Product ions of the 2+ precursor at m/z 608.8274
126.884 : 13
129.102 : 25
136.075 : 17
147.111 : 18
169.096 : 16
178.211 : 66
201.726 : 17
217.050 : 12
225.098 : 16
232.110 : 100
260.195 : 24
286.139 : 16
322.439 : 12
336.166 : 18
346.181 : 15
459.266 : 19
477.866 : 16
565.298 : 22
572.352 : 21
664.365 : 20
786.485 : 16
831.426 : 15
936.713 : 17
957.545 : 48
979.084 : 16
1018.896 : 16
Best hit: C(cam)VGNTLLLNGR [99%]
Modifications: carbamidomethylation on C1 | Chemical formula: C50H89N17O16S | Precursor mass error: +0.7 ppm | Intensity explained: 36% | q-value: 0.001
Peak assignments: 346.181 -> y3 | 459.266 -> y4 | 572.352 -> y5 | 786.485 -> y7 | 957.545 -> y9 | 232.110 -> a2

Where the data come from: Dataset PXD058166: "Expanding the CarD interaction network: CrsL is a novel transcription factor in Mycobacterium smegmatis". The biological source of the sample is Mycolicibacterium smegmatis. Experimental condition: material: cells; genotype: wild type (untagged); time: stationary phase (24 h); medium: Middlebrook 7H9 with 0.2% glycerol and 0.05% Tween 80; extract: anti-FLAG immunoprecipitation eluate. Enzyme: trypsin. Which instrument and fragmentation? Orbitrap Fusion Lumos and HCD.